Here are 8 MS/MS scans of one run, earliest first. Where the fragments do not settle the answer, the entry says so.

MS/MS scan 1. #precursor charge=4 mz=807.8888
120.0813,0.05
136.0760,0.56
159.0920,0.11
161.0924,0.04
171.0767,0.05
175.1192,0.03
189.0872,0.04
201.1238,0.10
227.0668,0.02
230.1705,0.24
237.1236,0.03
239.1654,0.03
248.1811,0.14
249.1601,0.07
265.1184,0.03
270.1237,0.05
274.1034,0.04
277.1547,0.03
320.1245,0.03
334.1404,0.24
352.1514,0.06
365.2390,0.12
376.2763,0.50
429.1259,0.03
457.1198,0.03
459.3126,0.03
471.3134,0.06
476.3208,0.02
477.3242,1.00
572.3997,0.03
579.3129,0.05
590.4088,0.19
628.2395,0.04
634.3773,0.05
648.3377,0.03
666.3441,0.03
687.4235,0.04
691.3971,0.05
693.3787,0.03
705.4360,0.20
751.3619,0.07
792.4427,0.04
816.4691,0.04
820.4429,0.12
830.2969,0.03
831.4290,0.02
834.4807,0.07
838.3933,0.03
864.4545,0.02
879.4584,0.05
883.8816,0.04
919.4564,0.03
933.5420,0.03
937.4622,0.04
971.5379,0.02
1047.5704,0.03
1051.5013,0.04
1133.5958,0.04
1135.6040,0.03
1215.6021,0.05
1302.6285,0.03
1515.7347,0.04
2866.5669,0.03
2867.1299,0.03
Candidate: [TMT6plex]-STYLGDWYSVNWM[Oxidation]EDSDVEDLTK[TMT6plex] picked at isotope +1 (fair, 80%); or [TMT6plex]-STYLGDWYSVNW[Oxidation]MEDSDVEDLTK[TMT6plex] picked at isotope +1 (speculative, 10%)
These differ only in where the modification sits.
Precursor neutral mass: 3227.526 Da (M+1 peak)
Annotated peaks under the best match:
136.08: imm(Y)
159.09: imm(W)
230.17: cleaved tag
237.12: internal TY-CO
239.17: y2²⁺
249.16: internal YL-CO
265.12: internal TY
277.15: internal YL
376.28: y1
459.31: y2-H2O
477.32: y2
572.40: y3-H2O
590.41: y3
687.42: y4-H2O
705.44: y4
816.47: y5-H2O
834.48: y5
933.54: y6
1135.60: y8
1215.60: b8
1302.63: b9
1515.73: b11

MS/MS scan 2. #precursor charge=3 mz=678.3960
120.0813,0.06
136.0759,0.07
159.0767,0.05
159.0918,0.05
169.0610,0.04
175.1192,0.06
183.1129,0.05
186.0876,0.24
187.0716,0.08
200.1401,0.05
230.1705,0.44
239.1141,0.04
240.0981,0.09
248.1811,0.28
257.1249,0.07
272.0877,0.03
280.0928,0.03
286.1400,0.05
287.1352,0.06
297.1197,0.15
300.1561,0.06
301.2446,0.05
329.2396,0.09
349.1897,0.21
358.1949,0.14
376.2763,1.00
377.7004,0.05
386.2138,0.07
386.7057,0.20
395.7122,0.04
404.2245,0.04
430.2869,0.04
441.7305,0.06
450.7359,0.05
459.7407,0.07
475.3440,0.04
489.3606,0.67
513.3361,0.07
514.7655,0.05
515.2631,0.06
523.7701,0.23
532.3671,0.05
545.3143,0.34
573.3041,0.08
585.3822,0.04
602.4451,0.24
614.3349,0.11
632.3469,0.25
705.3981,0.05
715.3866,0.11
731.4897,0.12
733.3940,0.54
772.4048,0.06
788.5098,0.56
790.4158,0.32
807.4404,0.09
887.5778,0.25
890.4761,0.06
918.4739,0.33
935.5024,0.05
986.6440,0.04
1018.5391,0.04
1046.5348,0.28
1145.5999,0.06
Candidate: [TMT6plex]-VTDSTGQQVVGELLK[TMT6plex] picked at isotope +1 (firm, 99%)
Formula: C83[13C]8H156N20[15N]2O29
Calculated monoisotopic mass: 2031.1618 Da
Precursor neutral mass: 2032.166 Da (M+1 peak)
Residues the ladder does not order: none
Annotated peaks:
159.08: internal TG
169.06: internal GE-H2O
186.09: internal GQ
187.07: internal GE
230.17: cleaved tag
257.12: internal QQ
286.14: internal VGE
287.14: internal TGQ
300.16: internal GEL
301.24: a1
329.24: b1
376.28: y1
430.29: b2
489.36: y2
545.31: b3
602.45: y3
614.33: b4-H2O
632.35: b4
705.40: a5
715.39: b5-H2O
731.49: y4
733.39: b5
772.40: b6-H2O
788.51: y5
790.42: b6
887.58: y6
890.48: a7
918.47: b7
986.64: y7
1018.54: a8
1046.53: b8
1145.60: b9

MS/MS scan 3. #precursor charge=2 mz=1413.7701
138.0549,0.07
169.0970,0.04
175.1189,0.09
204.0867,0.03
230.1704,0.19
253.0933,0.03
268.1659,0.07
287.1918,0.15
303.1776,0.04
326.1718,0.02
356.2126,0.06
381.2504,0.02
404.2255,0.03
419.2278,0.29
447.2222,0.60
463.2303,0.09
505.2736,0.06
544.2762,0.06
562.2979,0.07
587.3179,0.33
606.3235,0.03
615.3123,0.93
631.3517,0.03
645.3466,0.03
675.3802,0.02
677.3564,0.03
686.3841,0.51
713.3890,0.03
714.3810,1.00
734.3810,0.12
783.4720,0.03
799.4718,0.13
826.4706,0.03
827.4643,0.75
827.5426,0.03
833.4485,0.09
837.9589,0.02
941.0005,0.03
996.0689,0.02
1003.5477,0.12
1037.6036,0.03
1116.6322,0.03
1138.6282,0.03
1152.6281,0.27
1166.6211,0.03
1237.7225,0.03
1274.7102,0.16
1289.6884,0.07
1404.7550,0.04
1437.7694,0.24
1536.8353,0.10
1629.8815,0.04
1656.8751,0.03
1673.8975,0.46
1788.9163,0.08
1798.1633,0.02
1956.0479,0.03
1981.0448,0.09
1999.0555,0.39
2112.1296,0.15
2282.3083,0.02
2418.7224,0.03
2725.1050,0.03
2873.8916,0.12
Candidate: [TMT6plex]-GC[Carbamidomethyl]PAVLPIDHVYGTLGIVGATTTQR picked at isotope +1 (firm, 99%)
Formula: C122[13C]4H206N33[15N]O37S
Calculated monoisotopic mass: 2824.5108 Da
Precursor neutral mass: 2825.526 Da (M+1 peak)
Residues the ladder does not order: P7-I8, G13-T14, G16-I17
Annotated peaks:
169.10: internal PA
175.12: y1
230.17: cleaved tag
253.09: internal DH
268.17: internal PAV
287.19: b1
303.18: y2
326.17: internal PID
381.25: internal PAVL
404.23: y3
419.23: a2
447.22: b2
463.23: internal PIDH
505.27: y4
544.28: b3
562.30: internal PIDHV
587.32: a4
606.32: y5
615.31: b4
677.36: y6
686.38: a5
714.38: b5
734.38: y7
799.47: a6
827.46: b6
833.45: y8
1003.55: y10
1037.60: b8
1116.63: y11
1152.63: b9
1274.71: y13
1289.69: b10
1404.76: precursor-NH3²⁺
1437.77: y14
1536.84: y15
1656.88: y16-NH3
1673.90: y16
1788.92: y17
1981.04: y19-H2O
1999.06: y19
2112.13: y20

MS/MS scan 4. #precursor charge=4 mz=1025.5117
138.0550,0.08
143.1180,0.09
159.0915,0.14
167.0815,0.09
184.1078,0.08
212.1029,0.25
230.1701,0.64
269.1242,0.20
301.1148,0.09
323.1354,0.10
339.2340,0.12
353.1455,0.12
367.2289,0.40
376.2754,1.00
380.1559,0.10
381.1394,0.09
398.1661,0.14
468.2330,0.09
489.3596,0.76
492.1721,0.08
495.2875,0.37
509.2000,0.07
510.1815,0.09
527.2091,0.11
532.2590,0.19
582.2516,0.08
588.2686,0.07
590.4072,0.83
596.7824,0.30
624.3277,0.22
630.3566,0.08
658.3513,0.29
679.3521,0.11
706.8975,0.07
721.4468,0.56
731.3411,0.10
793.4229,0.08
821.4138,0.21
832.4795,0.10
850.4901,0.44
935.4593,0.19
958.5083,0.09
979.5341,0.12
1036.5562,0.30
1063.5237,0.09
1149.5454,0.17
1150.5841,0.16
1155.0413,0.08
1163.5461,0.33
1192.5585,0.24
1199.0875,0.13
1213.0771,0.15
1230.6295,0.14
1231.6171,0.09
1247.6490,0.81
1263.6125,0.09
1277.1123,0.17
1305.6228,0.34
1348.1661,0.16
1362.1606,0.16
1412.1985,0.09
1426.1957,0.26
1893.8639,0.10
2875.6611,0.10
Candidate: [TMT6plex]-HQYYNQEWTLWDRFEVQGLQPNGEEMTLK[TMT6plex] picked at isotope +1 (firm, 99%)
Formula: C180[13C]8H275N45[15N]2O54S
Calculated monoisotopic mass: 4097.0147 Da
Precursor neutral mass: 4098.018 Da (M+1 peak)
Residues the ladder does not order: W8-D12, R13-E15, P21-N22
Annotated peaks:
159.09: imm(W)
184.11: internal PN-CO
212.10: internal PN
230.17: cleaved tag
269.12: internal PNG
301.11: internal NGE
339.23: a1
367.23: b1
376.28: y1
398.17: internal PNGE
468.23: b5²⁺
489.36: y2
495.29: b2
527.21: internal PNGEE
532.26: b6²⁺
588.27: b7-NH3²⁺
590.41: y3
596.78: b7²⁺
624.33: y9²⁺
630.36: a3
658.35: b3
679.35: y10-H2O²⁺
721.45: y4
731.34: b9-H2O²⁺
793.42: a4
821.41: b4
832.48: y5-H2O
850.49: y5
935.46: b5
979.53: y6
1036.56: y7
1063.52: b6
1155.04: b15-NH3²⁺
1163.55: b15²⁺
1192.56: b7
1213.08: b16²⁺
1230.63: y9-NH3
1247.65: y9
1277.11: b17²⁺
1305.62: b18²⁺
1362.16: b19²⁺
1426.20: b20²⁺
1893.86: b12

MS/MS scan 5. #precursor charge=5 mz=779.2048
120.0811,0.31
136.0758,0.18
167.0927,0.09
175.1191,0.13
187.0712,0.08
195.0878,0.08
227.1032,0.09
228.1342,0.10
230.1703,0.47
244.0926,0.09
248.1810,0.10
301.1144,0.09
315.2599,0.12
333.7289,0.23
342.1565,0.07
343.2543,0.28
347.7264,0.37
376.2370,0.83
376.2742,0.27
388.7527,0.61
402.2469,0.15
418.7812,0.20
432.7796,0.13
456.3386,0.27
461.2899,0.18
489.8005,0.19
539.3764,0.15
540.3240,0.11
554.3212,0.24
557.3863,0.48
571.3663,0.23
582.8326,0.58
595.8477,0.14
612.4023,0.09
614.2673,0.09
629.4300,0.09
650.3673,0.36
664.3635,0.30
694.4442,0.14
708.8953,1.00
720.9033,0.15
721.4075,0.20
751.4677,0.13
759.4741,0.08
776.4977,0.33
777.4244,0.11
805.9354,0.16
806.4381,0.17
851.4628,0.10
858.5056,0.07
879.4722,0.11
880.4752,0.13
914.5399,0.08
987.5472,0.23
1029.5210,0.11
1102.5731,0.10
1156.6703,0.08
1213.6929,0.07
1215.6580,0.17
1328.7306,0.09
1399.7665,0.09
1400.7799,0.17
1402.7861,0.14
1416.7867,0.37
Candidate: [TMT6plex]-LITHGLGGEGYLNFMGNEFGHPEWLDFPRK[TMT6plex] picked at isotope +2 (firm, 99%)
Formula: C175[13C]8H267N43[15N]2O47S
Calculated monoisotopic mass: 3888.9816 Da
Precursor neutral mass: 3890.988 Da (M+2 peak)
Residues the ladder does not order: N13-F14, G16-E18, P22-E23, W24-D26, P28-R29
Annotated peaks:
120.08: imm(F)
136.08: imm(Y)
167.09: internal HG-CO
187.07: internal GE
195.09: internal HG
227.10: internal PE
228.13: internal LN
230.17: cleaved tag
244.09: internal NE
301.11: internal GNE
315.26: a1
342.16: internal FGH
343.25: b1
347.73: b4²⁺
376.24: b5²⁺
376.27: y1
388.75: y4²⁺
432.78: b6²⁺
456.34: b2
461.29: b7²⁺
489.80: b8²⁺
539.38: b3-H2O
554.32: b9²⁺
557.39: b3
582.83: b10²⁺
595.85: y7²⁺
612.40: y3-NH3
629.43: y3
664.36: b11²⁺
694.44: b4
708.90: y9²⁺
720.90: b12²⁺
721.41: b12²⁺ iso1
751.47: b5
759.47: y4-NH3
776.50: y4
777.42: y10²⁺
805.94: y11²⁺
806.44: y11²⁺ iso1
851.46: b14²⁺
879.47: y12²⁺
1029.52: y15²⁺
1399.77: y9-NH3
1400.78: y9-NH3 iso1
1416.79: y9

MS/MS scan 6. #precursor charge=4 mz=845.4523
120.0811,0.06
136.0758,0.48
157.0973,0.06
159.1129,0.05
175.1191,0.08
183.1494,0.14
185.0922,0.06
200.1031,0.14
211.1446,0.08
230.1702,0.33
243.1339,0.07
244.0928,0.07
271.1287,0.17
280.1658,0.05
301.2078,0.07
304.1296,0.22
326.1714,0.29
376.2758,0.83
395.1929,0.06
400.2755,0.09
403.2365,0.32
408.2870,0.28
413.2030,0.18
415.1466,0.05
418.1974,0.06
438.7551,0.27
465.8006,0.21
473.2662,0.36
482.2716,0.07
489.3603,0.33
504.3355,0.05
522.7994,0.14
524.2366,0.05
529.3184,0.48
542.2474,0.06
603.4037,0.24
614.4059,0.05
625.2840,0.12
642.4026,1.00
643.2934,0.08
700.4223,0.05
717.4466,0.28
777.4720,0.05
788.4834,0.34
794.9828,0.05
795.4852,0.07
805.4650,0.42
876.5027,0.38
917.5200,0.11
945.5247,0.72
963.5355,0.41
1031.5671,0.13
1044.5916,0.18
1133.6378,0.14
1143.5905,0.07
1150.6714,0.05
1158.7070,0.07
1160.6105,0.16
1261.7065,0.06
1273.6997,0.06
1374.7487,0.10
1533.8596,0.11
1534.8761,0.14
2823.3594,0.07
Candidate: [TMT6plex]-AVEIYASVAQLSPLDSETLENEANNIK[TMT6plex] picked at isotope +2 (firm, 99%)
Formula: C142[13C]8H244N34[15N]2O51
Calculated monoisotopic mass: 3375.7815 Da
Precursor neutral mass: 3377.780 Da (M+2 peak)
Residues the ladder does not order: V8-A9, L11-E17
Annotated peaks:
136.08: imm(Y)
157.10: internal SP-CO
183.15: internal PL-CO
185.09: internal SP
200.10: internal AQ
211.14: internal PL
230.17: cleaved tag
243.13: internal EI
244.09: internal EN
301.21: b1
326.17: internal PLD
376.28: y1
400.28: b2
413.20: internal SPLD
489.36: y2
529.32: b3
542.25: internal PLDSE
603.40: y3
614.41: a4
642.40: b4
643.29: internal PLDSET
700.42: y4-NH3
717.45: y4
777.47: a5
788.48: y5
805.47: b5
876.50: b6
917.52: y6
945.52: b7-H2O
963.54: b7
1031.57: y7
1044.59: b8-H2O
1133.64: b9
1143.59: y8-NH3
1160.61: y8
1261.71: b10
1273.70: y9
1374.75: y10

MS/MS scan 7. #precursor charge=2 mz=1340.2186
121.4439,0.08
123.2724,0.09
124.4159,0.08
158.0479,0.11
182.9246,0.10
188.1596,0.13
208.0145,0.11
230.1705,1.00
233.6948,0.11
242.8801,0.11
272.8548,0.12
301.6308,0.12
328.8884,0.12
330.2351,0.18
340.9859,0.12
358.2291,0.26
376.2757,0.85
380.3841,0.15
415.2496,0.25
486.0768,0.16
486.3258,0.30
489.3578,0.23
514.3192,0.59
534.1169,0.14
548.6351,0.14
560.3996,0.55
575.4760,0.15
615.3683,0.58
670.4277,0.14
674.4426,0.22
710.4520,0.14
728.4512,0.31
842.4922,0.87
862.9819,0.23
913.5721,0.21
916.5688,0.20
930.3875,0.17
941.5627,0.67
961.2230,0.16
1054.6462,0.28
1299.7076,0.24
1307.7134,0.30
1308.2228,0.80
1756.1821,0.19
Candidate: [TMT6plex]-GAGVTLNVLEM[Oxidation]TSEDLENALK[TMT6plex] picked at isotope +1 (firm, 99%)
Formula: C109[13C]8H198N26[15N]2O40S
Calculated monoisotopic mass: 2677.4250 Da
Precursor neutral mass: 2678.423 Da (M+1 peak)
Residues the ladder does not order: G1-A2, E10-D15, L16-E17
Annotated peaks:
230.17: cleaved tag
330.24: a2
358.23: b2
376.28: y1
415.25: b3
486.33: a4
489.36: y2
514.32: b4
560.40: y3
615.37: b5
674.44: y4
728.45: b6
842.49: b7
913.57: a8
916.57: y6
941.56: b8
1054.65: b9
1307.71: precursor-CH4SO²⁺
1308.22: precursor-CH4SO²⁺ iso1

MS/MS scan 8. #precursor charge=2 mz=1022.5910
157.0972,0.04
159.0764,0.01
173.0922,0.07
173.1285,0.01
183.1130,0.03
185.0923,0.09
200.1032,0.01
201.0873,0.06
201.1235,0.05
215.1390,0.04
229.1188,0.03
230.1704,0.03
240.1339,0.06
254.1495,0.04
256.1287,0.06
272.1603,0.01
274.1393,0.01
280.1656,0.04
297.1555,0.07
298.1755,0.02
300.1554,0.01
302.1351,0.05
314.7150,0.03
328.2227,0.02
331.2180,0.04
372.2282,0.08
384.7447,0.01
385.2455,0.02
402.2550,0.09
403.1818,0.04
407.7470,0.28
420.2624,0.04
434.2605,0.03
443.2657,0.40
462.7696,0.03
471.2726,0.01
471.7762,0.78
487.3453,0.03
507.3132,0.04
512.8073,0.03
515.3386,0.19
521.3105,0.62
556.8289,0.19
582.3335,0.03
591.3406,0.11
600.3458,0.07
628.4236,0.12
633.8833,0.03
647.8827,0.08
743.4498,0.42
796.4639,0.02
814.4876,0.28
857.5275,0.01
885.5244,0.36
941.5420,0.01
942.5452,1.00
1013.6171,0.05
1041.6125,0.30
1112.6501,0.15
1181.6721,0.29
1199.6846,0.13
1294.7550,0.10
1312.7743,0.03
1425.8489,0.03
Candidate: [TMT6plex]-TALLDAAGVASLLTTAEVV (firm, 99%)
Formula: C88[13C]4H159N20[15N]O30
Calculated monoisotopic mass: 2043.1666 Da
Precursor neutral mass: 2043.167 Da
Specificity: one end was not made by the enzyme
Residues the ladder does not order: T14-V19
Annotated peaks:
157.10: internal GV
159.08: internal AS
173.09: internal TA
173.13: internal SL-CO
183.11: internal SL-H2O
200.10: internal AAG
201.09: internal AE
201.12: internal SL
215.14: internal LT
229.12: internal LD
230.17: cleaved tag
254.15: internal ASL-H2O
256.13: internal TTA-H2O
272.16: internal ASL
274.14: internal TTA
300.16: internal LDA
302.14: internal TAE
328.22: internal LLT
331.22: b1
385.25: internal ASLL
402.26: b2
403.18: internal TTAE
487.35: a3
515.34: b3
628.42: b4
743.45: b5
814.49: b6
857.53: a7
885.52: b7
942.55: b8
1013.62: a9
1041.61: b9
1112.65: b10
1181.67: b11-H2O
1199.68: b11
1294.76: b12-H2O
1312.77: b12
1425.85: b13

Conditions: Species sampled: Homo sapiens. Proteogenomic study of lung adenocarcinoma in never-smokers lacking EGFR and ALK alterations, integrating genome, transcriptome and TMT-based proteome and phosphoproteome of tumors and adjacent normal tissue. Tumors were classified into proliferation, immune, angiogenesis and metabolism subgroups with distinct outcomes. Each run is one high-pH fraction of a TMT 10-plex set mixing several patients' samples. Sample conditions: material: lung tissue; clinical group: never-smoker lung adenocarcinoma without EGFR or ALK alteration; extract: tryptic peptides, high-pH reversed-phase fraction, global proteome; fraction: 16. Enzyme: trypsin. Peptides were fragmented with HCD and the spectra were recorded on Q Exactive.